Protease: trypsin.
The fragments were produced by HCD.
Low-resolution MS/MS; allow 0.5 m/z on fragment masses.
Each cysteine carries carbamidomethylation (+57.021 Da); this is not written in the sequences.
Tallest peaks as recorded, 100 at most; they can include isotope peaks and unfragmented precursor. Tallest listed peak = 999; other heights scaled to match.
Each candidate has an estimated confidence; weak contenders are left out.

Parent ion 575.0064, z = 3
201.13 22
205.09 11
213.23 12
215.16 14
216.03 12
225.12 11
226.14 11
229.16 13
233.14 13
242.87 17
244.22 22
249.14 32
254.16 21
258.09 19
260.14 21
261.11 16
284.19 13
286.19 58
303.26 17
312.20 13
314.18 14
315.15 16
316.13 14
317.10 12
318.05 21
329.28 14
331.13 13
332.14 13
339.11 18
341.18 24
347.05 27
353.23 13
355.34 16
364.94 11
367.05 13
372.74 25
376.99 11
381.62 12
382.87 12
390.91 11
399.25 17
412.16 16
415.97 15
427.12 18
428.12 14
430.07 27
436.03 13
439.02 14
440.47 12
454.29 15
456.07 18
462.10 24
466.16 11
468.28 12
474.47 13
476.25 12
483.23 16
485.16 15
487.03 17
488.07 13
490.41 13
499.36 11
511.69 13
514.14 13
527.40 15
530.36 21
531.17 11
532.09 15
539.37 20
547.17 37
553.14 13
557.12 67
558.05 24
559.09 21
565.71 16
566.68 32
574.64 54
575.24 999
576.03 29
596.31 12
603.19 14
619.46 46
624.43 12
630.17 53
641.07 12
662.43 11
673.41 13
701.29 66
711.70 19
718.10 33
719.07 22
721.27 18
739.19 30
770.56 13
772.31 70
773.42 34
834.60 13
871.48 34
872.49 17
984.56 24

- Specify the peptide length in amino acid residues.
  18 residues long.

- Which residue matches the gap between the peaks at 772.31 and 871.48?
  Gap 99.17: valine (V), residue mass 99.07.

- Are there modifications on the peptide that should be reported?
  No, none.

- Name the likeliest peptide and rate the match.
  DGLLSPGVLVAAAELGIK, firm

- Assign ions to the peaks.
  260.14 is y2, 430.07 is y4, 630.17 is y6, 701.29 is y7, 772.31 is y8, 871.48 is y9, 984.56 is y10, 619.46 is y13++, 286.19 is b3, 739.19 is b8, 476.25 is b10++, 511.69 is b11++, 547.17 is b12++, 721.27 is b8-H2O, 258.09 is a3, 773.42 is y8 M+1, 872.49 is y9 M+1